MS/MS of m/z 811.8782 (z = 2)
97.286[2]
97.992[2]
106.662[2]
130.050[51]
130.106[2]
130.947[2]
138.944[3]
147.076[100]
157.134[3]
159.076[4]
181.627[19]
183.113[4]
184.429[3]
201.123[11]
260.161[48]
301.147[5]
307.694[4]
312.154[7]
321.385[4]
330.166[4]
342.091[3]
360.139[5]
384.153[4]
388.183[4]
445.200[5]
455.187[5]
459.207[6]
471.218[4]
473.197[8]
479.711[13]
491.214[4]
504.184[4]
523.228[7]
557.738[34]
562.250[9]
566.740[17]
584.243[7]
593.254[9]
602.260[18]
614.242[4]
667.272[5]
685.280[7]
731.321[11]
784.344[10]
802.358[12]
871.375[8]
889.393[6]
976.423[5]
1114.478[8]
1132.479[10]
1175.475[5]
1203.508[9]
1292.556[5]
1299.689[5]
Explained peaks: 147.076 [y1], 260.161 [y2], 201.123 [b2], 330.166 [b3], 459.207 [b4], 731.321 [b7], 802.358 [b8], 889.393 [b9], 976.423 [b10], 1292.556 [b14], 130.050 [y1-NH3], 183.113 [b2-H2O], 312.154 [b3-H2O], 784.344 [b8-H2O], 871.375 [b9-H2O], 1132.479 [b12-H2O], 1203.508 [b13-H2O], 159.076 [internal AS], 360.139 [internal TEE]
Putative IDs:
#1 VTEEGSQASSSSAAAIQ [0.99]
Modified residues: none
Calculated monoisotopic mass: 1621.7431 Da
Mass error: -0.8 ppm
Measured neutral mass: 1621.742 Da
Order not shown by the fragments: V1-T2, G5-Q7, S11-A14

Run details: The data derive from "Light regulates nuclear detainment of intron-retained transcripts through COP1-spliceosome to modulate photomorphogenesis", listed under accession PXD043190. The sample comes from Arabidopsis thaliana. Experimental condition: genotype: DCS3 overexpression (HA tag); treatment: immunoprecipitation bait DCS3 (HA tag). Cleavage enzyme: trypsin. MS2 spectra: HCD, acquired on Orbitrap Fusion.